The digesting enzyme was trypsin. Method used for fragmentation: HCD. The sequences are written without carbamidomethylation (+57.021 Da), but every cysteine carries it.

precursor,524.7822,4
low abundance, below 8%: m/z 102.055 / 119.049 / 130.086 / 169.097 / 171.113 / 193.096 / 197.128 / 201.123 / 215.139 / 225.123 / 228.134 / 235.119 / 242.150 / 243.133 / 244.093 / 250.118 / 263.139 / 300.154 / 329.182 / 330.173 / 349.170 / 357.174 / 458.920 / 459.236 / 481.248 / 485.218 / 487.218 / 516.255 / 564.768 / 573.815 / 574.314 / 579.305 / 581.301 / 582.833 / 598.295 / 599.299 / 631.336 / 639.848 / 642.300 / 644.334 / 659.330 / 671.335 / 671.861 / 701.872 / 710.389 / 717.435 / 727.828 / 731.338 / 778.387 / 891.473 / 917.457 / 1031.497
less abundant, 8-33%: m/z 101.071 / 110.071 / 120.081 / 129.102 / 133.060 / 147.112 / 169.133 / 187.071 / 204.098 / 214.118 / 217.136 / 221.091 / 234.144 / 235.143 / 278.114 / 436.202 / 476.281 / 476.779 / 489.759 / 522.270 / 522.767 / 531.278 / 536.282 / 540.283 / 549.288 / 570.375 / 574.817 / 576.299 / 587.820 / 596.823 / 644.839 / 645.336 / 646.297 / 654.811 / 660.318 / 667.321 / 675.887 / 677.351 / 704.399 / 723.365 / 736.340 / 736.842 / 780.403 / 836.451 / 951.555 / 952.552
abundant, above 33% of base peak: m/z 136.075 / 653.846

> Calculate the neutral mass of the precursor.
By the relation M = (m/z − 1.00728) × 4, M is 2095.100 Da.

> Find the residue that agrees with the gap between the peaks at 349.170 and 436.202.
Measured gap 87.032 versus residue mass 87.032: a match to serine (S).

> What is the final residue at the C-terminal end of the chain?
Residue: lysine (K).

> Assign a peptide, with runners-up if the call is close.
QNLERHISTLNIQLSDSK
Conf.: fairly confident
Alternative assignments: -

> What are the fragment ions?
{"a1": 101.071, "imm E": 102.055, "imm H": 110.071, "y1-H2O": 129.102, "y1-NH3": 130.086, "y1": 147.112, "y2": 234.144, "int(TLN)": 329.182, "y6-H2O++": 330.173, "y3": 349.170, "int(NLE)": 357.174, "y4": 436.202, "b8-NH3++": 481.248, "b8++": 489.759, "y5-H2O": 531.278, "b9++": 540.283, "y5": 549.288, "b10-H2O++": 587.820, "b10++": 596.823, "b11-H2O++": 644.839, "b11-NH3++": 645.336, "b11++": 653.846, "y6-H2O": 659.330, "y6-NH3": 660.318, "y6": 677.351, "b12-NH3++": 701.872, "b12++": 710.389, "b6": 778.387, "b7": 891.473}

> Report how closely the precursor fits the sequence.
Calculation gives m/z 524.7828, hence an error of -1.2 ppm.

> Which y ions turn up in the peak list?
y1, y2, y3, y4, y5 and y6.